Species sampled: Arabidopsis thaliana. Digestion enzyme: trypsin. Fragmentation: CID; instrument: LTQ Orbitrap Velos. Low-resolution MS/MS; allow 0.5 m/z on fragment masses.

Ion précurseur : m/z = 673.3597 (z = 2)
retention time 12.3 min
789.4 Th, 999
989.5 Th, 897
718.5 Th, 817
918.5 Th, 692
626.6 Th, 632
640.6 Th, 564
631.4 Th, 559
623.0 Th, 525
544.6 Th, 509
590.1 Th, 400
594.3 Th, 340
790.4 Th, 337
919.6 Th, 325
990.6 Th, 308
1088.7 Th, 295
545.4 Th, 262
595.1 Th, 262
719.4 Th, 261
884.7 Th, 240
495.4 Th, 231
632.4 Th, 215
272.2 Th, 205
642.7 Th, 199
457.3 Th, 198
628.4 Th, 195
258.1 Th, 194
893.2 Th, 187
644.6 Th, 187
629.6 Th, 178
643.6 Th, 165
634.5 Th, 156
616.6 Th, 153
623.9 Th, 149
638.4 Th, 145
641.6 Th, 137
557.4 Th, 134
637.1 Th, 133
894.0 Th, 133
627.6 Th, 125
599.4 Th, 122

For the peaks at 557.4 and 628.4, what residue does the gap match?
Gap of 71.0 observed, consistent with residue mass 71.0 for alanine (A).

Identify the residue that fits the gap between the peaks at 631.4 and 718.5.
The two peaks differ by 87.1; this matches serine (S), residue mass 87.0.

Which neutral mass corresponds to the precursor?
1344.705 Da, from (m/z − 1.00728) × 2.

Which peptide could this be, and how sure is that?
SAVVAEASSSGKPR 99%

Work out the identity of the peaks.
m/z 272.2: y2
m/z 457.3: y4
m/z 631.4: y6
m/z 718.5: y7
m/z 789.4: y8
m/z 918.5: y9
m/z 989.5: y10
m/z 495.4: y10^2+
m/z 1088.7: y11
m/z 594.3: y12^2+
m/z 258.1: b3
m/z 557.4: b6
m/z 628.4: b7
m/z 544.6: y5 or y11^2+
m/z 632.4: y6 M+1
m/z 719.4: y7 M+1
m/z 790.4: y8 M+1
m/z 919.6: y9 M+1
m/z 990.6: y10 M+1